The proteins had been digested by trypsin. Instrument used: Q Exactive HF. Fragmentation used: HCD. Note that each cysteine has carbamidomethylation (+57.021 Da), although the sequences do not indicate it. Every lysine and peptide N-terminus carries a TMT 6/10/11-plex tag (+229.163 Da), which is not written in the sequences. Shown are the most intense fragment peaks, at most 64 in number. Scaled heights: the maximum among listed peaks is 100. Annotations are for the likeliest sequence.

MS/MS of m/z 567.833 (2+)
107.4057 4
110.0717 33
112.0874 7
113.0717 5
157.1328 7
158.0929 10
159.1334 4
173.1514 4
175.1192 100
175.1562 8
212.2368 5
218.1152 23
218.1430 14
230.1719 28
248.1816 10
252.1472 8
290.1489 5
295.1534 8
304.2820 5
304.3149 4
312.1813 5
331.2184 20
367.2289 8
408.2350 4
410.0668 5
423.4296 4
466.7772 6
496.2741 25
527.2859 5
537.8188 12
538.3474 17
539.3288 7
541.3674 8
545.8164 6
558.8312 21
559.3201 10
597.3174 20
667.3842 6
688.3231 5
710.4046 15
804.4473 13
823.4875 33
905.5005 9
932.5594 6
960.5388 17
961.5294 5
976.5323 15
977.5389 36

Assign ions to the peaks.
y1 = 175.1192 | y2 = 312.1813 | y4 = 538.3474 | y5 = 667.3842 | y6 = 804.4473 | b1 = 331.2184 | b3 = 597.3174 | b4 = 710.4046 | b5 = 823.4875 | b6 = 960.5388 | y1-NH3 = 158.0929 | y2-NH3 = 295.1534 | y3-NH3 = 408.2350 | p-H2O++ = 558.8312 | p-NH3++ = 559.3201 | imm H = 110.0717 | imm R-NH3 = 112.0874 | cleaved tag = 230.1719

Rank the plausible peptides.
THELLHR [99%]

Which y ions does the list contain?
y1, y2, y4, y5 and y6.

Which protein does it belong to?
AP-3 complex subunit beta (Ap3b1, A0ABK0LIE5), residues 872 to 878.

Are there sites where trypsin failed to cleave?
Zero missed sites.